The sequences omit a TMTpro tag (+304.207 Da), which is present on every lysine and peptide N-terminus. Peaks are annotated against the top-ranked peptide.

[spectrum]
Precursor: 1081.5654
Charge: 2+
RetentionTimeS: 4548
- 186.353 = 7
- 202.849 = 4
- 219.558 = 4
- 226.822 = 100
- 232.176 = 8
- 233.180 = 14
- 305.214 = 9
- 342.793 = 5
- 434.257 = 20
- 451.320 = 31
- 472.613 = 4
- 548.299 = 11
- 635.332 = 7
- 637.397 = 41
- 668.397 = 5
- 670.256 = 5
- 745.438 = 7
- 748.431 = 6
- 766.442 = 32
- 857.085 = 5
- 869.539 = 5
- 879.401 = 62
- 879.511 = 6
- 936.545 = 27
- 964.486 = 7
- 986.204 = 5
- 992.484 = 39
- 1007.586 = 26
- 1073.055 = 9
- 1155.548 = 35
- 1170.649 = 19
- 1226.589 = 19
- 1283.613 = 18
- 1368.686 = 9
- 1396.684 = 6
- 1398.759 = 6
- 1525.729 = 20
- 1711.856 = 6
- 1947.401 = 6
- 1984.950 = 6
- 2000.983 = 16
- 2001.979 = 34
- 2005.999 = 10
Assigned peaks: y1+ +K (451.32), y2+ +W (637.40), y3+ +E (766.44), y5+ +GI (936.55), y6+ +A (1007.59), y7+ +Y (1170.65), y9+ +DI (1398.76), b1+ +E (434.26), b2+ +N (548.30), b3+ +S (635.33), b5+ +ED (879.40), b6+ +I (992.48), b7+ +Y (1155.55), b8+ +A (1226.59), b9+ +G (1283.61), b10+ +I (1396.68), b11+ +E (1525.73), y3-H2O+ (748.43), y12-NH3+ (1711.86), a6+ (964.49), precursor-NH3++ (1073.06), tag ion (305.21)
Candidate sequences:
1. ENSEDIYAGIEWK: 99%
Formula: C85[13C]14H150N18[15N]4O31; Theoretical neutral mass: 2161.1188 Da; Precursor error: -1.2 ppm; Matched intensity: 63%; Order not fixed by the main ion series: none

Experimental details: enzyme=trypsin. The measurements were made on Orbitrap Fusion Lumos.